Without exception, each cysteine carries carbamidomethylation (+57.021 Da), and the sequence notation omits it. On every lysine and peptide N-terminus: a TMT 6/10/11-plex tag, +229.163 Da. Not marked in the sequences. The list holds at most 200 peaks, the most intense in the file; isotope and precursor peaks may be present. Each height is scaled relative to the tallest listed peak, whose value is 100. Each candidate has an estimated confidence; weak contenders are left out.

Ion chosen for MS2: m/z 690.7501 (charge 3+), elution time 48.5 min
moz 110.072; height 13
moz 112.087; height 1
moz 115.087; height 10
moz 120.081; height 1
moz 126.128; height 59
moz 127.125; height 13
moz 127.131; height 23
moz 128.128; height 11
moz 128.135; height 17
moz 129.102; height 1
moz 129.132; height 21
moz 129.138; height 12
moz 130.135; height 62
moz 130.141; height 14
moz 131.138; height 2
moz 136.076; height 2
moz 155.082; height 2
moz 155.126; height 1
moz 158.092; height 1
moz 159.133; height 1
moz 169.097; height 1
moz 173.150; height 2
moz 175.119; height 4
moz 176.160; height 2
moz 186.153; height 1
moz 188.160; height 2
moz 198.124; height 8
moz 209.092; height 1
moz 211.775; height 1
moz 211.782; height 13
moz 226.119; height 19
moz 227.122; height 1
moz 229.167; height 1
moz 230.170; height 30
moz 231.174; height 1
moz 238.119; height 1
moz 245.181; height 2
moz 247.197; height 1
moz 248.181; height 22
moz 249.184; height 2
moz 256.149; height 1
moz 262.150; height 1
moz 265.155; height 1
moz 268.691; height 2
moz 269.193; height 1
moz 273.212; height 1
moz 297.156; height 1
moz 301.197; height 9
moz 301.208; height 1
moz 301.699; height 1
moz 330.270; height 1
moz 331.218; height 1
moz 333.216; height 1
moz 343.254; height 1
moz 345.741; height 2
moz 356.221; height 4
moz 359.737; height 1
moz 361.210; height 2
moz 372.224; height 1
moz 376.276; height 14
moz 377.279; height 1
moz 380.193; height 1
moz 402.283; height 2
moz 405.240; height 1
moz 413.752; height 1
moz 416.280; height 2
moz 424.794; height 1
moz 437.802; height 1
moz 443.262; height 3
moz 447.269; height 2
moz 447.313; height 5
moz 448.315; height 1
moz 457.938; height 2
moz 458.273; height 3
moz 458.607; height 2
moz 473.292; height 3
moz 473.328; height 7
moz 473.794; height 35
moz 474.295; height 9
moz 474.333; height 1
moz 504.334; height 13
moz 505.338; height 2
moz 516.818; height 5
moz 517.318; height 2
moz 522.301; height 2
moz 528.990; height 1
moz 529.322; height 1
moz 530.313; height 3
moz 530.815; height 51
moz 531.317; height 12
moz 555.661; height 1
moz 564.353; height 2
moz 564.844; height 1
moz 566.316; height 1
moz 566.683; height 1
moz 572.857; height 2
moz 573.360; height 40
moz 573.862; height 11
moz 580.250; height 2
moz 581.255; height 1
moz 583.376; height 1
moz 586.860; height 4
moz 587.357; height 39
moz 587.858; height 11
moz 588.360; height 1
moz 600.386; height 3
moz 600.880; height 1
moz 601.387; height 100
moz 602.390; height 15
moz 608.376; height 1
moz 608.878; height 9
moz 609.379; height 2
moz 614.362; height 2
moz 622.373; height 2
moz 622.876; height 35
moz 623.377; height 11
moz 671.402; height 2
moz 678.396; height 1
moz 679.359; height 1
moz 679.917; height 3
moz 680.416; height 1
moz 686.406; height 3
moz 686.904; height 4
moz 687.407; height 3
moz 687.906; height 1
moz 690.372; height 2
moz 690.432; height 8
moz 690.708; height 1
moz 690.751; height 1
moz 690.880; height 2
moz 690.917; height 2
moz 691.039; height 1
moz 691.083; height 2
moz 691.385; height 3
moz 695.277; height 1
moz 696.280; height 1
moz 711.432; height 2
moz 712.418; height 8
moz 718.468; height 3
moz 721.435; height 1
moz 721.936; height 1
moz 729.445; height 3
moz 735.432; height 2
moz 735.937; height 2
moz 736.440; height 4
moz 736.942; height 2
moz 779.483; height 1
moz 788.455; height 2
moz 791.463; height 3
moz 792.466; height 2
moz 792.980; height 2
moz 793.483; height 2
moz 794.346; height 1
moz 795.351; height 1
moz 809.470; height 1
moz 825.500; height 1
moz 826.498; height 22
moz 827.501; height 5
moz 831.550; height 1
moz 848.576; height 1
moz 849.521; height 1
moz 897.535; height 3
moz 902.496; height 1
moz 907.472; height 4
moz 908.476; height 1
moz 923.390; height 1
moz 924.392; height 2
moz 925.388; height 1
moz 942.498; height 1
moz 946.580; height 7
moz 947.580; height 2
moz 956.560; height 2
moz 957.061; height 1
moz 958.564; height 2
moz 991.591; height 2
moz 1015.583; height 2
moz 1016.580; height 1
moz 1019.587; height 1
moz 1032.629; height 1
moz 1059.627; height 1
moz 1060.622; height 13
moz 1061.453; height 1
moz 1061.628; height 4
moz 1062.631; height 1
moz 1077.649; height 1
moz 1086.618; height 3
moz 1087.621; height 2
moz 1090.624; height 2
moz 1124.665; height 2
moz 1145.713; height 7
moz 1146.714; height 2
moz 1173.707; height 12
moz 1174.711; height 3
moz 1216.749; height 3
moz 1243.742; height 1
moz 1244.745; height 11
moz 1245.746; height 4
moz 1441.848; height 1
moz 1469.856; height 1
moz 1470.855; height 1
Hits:
  MKLDNLAPQPGAK (high, 99%)
Mods: only the fixed ones; Monoisotopic mass: 2069.2276 Da; Mass error: +0.4 ppm; Explained intensity: 71%; Bond coverage: 12 of 12; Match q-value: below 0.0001; Protein: Large ribosomal subunit protein uL15 (rplO, P31160); Protein positions: 1-13; Protein's organism: Synechococcus elongatus; Measured neutral mass: 2069.228 Da; Order taken from the database: none
Labelled peaks: y4 at 601.387, tag reporter at 130.135, tag reporter at 126.128, b5++ at 530.815, b6++ at 587.357, b7++ at 622.876, b4++ at 473.794, tag ion at 230.170, tag reporter at 127.131, y6 at 826.498, tag reporter at 129.132, internal-PQ at 226.119, tag reporter at 128.135, y4 isotope at 602.390, tag reporter at 130.141, y1 at 376.276, tag reporter at 127.125, y3 at 504.334, b5 at 1060.622, tag reporter at 129.138, b5++ isotope at 531.317, b6 at 1173.707, tag reporter at 128.128, b6++ isotope at 587.858, b7++ isotope at 623.377, b7 at 1244.745, y4++ at 301.197, b4++ isotope at 474.295, y5-NH3 at 712.418, internal-PQ-CO at 198.124, a6 at 1145.713, b4 at 946.580, y2 at 447.313, y6 isotope at 827.501, b5 isotope at 1061.628, b7 isotope at 1245.746, b6 isotope at 1174.711, y7 at 897.535, y5 at 729.445, b2 at 718.468, a7 at 1216.749, internal-PG at 155.082, tag reporter at 131.138, b9++ at 735.432, b1 at 361.210, b4 isotope at 947.580, b3++ at 416.280, b9++ isotope at 735.937, y9 at 1124.665, b8++ at 671.402, a6 isotope at 1146.714, y3 isotope at 505.338, b5-NH3++ at 522.301, b7-NH3++ at 614.362, b2++ at 359.737, y6-NH3++ at 405.240, y4-H2O at 583.376, y6++ at 413.752, prec+++ at 690.751, y6-NH3 at 809.470, tag ion isotope at 231.174, y4++ isotope at 301.699, internal-APQ at 297.156, a5 at 1032.629, internal-PQ isotope at 227.122, b9 at 1469.856, internal-PQPG at 380.193, b6++ 2nd isotope at 588.360, y1 isotope at 377.279, a1 at 333.216, b3 at 831.550, internal-AP at 169.097, b5 2nd isotope at 1062.631, b9 isotope at 1470.855, y2 isotope at 448.315

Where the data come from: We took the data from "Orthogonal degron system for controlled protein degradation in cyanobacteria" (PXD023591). The sample was sourced from Synechococcus elongatus PCC 7942 = FACHB-805. Recorded for this sample: strain: PCC 7942; method: TMT labelling, nanoLC-MS/MS Q Exactive HF-X, HCD DDA; mixed conditions: uninduced, 2 h induced, 4 h induced degron system (3 replicates each). The digestion used trypsin.